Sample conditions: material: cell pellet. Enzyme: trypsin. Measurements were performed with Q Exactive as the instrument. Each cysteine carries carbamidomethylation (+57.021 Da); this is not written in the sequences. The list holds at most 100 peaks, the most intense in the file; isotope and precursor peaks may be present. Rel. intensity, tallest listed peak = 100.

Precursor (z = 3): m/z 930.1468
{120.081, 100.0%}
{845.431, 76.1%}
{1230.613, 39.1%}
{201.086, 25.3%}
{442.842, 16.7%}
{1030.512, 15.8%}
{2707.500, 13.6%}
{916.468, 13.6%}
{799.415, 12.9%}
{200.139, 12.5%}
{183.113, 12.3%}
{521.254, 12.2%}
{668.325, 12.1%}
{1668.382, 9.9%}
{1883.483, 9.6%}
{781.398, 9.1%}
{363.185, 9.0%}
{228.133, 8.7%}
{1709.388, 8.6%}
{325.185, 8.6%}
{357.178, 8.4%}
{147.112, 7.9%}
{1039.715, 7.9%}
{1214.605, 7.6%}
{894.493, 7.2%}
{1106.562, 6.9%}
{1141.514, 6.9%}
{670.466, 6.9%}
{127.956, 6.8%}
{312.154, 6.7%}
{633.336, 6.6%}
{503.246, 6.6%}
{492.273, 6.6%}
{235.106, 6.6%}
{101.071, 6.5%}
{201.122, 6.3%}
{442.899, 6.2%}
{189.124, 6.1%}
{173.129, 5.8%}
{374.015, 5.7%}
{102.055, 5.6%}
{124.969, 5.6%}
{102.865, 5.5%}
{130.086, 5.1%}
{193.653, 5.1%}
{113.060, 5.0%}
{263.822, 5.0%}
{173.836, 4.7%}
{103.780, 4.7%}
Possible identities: {"QVELDTLLAEADFISLNAPLNSASEK": "high"}
Elemental formula: C122H198N30O44; Theoretical neutral mass: 2787.4178 Da; Mass error: +0.3 ppm; Share of listed intensity explained: 64%; Backbone bonds with an ion: 9 of 25; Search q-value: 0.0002; Order not shown by the fragments: Q1-V2, L4-L7, L8-L16, P19-N21, S22-A23, S24-E25
Fragment assignments: 147.112 y1 | 363.185 y3 | 521.254 y5 | 845.431 y8 | 916.468 y9 | 1030.512 y10 | 228.133 b2 | 357.178 b3 | 799.415 b7 | 130.086 y1-NH3 | 503.246 y5-H2O | 668.325 b6-H2O | 781.398 b7-H2O | 894.493 b8-H2O | 101.071 a1 | 200.139 a2 | 173.129 IS-CO internal | 183.113 IS-H2O internal | 201.086 AE internal | 201.122 IS internal | 325.185 PLN internal | 102.055 imm. E | 120.081 imm. F